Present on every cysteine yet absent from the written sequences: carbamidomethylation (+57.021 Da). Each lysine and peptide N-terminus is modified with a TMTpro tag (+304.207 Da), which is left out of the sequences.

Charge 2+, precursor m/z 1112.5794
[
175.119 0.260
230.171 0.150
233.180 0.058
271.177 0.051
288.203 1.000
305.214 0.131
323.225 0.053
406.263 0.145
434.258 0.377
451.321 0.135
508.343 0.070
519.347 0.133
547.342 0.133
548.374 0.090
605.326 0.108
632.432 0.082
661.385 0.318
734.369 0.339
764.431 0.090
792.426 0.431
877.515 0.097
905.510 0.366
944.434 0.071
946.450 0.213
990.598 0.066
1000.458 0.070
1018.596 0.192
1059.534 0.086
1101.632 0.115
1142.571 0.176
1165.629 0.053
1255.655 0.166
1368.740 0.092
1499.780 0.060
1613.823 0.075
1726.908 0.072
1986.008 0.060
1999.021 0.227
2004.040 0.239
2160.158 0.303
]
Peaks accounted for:
  175.119 y1 +R
  288.203 y2 +L
  605.326 y5 +TTD
  734.369 y6 +E
  946.450 y8 +PD
  1059.534 y9 +L
  434.258 b1 +E
  547.342 b2 +L
  661.385 b3 +N
  792.426 b4 +M
  905.510 b5 +I
  1018.596 b6 +I
  1165.629 b7 +M(ox)
  271.177 y2-17
  1142.571 y10-64
  1255.655 y11-64
  1368.740 y12-64
  1499.780 y13-64
  1613.823 y14-64
  1726.908 y15-64
  1101.632 b7-64
  406.263 a1
  519.347 a2
  764.431 a4
  877.515 a5
  990.598 a6
  305.214 cleaved tag
Proposed sequence: ELNMIIM(ox)LPDETTDLR
Certainty: secure, 99%
Lower-ranked matches: none found
Modifications: oxidation on M7 | Calculated mass: 2223.1451 Da | Precursor mass error: -0.4 ppm | Intensity explained: 77% | Bonds covered: 12 of 15 | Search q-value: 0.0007 | Protein's organism: Homo sapiens | Precursor neutral mass: 2223.144 Da | Order taken from the database: P9-D10, T12-D14

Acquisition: Source species: Homo sapiens. Cleavage enzyme: trypsin. What were the spectra measured on? Q Exactive HF-X. The peak lists were processed by MaxQuant, which moves fragments of known charge to their 1+ m/z.